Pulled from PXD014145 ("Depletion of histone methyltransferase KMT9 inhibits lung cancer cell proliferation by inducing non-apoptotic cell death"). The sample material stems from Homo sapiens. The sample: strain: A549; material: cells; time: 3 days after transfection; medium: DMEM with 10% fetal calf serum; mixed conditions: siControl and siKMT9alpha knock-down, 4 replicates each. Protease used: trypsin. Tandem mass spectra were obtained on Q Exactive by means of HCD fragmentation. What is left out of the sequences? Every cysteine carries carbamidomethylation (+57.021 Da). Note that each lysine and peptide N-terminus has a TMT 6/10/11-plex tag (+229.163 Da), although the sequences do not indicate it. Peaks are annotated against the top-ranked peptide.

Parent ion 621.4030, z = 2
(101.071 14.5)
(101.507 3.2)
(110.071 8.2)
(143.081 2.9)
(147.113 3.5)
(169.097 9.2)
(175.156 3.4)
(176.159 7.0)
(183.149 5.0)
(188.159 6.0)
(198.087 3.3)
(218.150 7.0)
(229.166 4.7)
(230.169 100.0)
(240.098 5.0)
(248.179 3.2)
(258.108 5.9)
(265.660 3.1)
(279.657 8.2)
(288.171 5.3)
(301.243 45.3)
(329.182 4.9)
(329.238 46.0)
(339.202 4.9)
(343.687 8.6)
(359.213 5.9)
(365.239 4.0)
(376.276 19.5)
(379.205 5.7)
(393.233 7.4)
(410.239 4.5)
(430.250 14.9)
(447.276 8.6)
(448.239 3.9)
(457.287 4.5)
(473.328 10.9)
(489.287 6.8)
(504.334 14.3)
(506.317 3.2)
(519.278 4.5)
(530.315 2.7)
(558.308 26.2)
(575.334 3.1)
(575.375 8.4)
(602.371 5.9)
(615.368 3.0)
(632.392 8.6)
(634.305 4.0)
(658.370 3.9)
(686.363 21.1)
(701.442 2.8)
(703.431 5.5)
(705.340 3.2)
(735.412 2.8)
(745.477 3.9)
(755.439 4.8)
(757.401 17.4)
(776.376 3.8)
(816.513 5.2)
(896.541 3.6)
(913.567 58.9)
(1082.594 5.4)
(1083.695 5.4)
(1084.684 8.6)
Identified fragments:
- 230.169: intact tag
- 913.567: y6
- 329.238: b1
- 301.243: a1
- 376.276: y1
- 101.071: Imm-Q
- 504.334: y2
- 632.392: y3
- 816.513: y5
- 410.239: internal PAIQ
- 457.287: y6^2
- 745.477: y4
- 896.541: y6-17
- 615.368: y3-17
Assignment: VPAIQQK 99%
Modifications: only the fixed ones | Formula: C51[13C]8H102N12[15N]2O14 | Cleavages seen: 6 of 6 | Taxon: Homo sapiens | Measured neutral mass: 1240.791 Da